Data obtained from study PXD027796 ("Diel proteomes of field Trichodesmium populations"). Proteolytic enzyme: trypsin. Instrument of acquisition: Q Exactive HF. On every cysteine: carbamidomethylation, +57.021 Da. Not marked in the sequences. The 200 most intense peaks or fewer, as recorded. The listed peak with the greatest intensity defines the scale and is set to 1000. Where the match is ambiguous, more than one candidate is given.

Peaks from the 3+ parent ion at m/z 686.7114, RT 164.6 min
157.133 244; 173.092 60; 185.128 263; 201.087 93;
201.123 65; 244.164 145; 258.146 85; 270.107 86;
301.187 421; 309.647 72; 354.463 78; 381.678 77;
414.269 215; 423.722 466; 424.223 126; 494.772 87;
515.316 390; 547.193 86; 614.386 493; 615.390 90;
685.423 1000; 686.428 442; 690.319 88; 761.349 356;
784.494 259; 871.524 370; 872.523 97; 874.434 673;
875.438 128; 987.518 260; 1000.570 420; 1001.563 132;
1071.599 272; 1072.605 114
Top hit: ALEKGM[+15.9949]DILAESVAVTLGPK
Assignment confidence: 0.99
Modifications: oxidation on M6; Elemental formula: C90H156N22O30S; Mass error: +2.2 ppm; Share of listed intensity explained: 67%; Bond coverage: 12 of 19; Measured neutral mass: 2057.112 Da; Order not fixed by the main ion series: A1-L2, E3-D7, V13-A14, P19-K20
Assigned peaks: y2 (244.164), y3 (301.187), y4 (414.269), y5 (515.316), y6 (614.386), y8 (784.494), y9 (871.524), y10 (1000.570), y11 (1071.599), b2 (185.128), b7 (761.349), b8 (874.434), b9 (987.518), a2 (157.133), internal AE-CO (173.092), internal AE (201.087), internal VT (201.123), internal EK (258.146), y6 M+1 (615.390), y9 M+1 (872.523), b8 M+1 (875.438), y11 M+1 (1072.605)